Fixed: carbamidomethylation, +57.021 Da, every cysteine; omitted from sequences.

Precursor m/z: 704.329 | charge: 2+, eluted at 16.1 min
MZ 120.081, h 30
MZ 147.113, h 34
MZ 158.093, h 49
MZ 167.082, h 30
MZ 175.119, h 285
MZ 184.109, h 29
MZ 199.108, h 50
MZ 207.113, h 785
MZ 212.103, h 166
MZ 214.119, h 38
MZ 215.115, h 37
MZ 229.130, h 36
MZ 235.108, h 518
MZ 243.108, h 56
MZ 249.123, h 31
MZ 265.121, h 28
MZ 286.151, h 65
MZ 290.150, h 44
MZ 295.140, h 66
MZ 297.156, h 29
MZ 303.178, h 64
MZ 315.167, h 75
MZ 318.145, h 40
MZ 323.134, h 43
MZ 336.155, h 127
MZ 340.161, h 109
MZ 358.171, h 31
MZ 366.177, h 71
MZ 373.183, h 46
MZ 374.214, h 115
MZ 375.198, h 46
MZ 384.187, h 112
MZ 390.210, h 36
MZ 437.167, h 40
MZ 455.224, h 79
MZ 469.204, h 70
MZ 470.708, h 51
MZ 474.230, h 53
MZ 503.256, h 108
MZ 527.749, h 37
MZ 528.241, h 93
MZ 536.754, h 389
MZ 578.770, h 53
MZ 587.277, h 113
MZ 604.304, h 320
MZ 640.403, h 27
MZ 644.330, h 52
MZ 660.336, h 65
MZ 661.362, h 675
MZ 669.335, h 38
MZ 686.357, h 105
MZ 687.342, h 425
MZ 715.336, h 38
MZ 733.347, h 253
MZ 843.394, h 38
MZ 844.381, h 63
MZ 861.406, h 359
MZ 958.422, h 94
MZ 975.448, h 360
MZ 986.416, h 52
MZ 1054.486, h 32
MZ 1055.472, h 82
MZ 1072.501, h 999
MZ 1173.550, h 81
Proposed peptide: SFTPNQETQ(+0.98)AQR
Chance of being right: 0.90
Other possibilities: SFTPNQETQAQ(+0.98)R, 0.10
Positional isomers that this scan does not fully resolve.
PTMs: deamidation on Q9; Formula: C58H90N18O23; Bond coverage: 10 of 11; Taxon: Homo sapiens; Residues whose order the peaks leave open: S1-F2
What each peak is for the leading candidate: 175.12 = y1 +R | 303.18 = y2 +Q | 374.21 = y3 +A | 503.26 = y4 +Q(+0.98) | 604.30 = y5 +T | 733.35 = y6 +E | 861.41 = y7 +Q | 975.45 = y8 +N | 1072.50 = y9 +P | 536.75 = y9++ | 1173.55 = y10 +T | 587.28 = y10++ | 235.11 = b2 +SF | 336.16 = b3 +T | 158.09 = y1-NH3 | 286.15 = y2-NH3 | 715.34 = y6-H2O | 358.17 = y6-H2O++ | 843.39 = y7-H2O | 844.38 = y7-NH3 | 958.42 = y8-NH3 | 1054.49 = y9-H2O | 1055.47 = y9-NH3 | 527.75 = y9-H2O++ | 528.24 = y9-NH3++ | 578.77 = y10-NH3++ | 318.15 = b3-H2O | 207.11 = a2 | 184.11 = internal PN-CO | 199.11 = internal TP | 212.10 = internal PN | 215.12 = internal NQ-CO | 243.11 = internal NQ | 249.12 = internal FT | 340.16 = internal PNQ | 469.20 = internal PNQE | 120.08 = imm(F)

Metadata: The biological source of the sample is Homo sapiens. Sample details: clinical group: histologically normal; time: adult; material: monocytes; extract: basic reversed-phase peptide fractionation; method: basic reversed-phase fractionation, LTQ Orbitrap Elite; fraction: 11. Frag. method: HCD.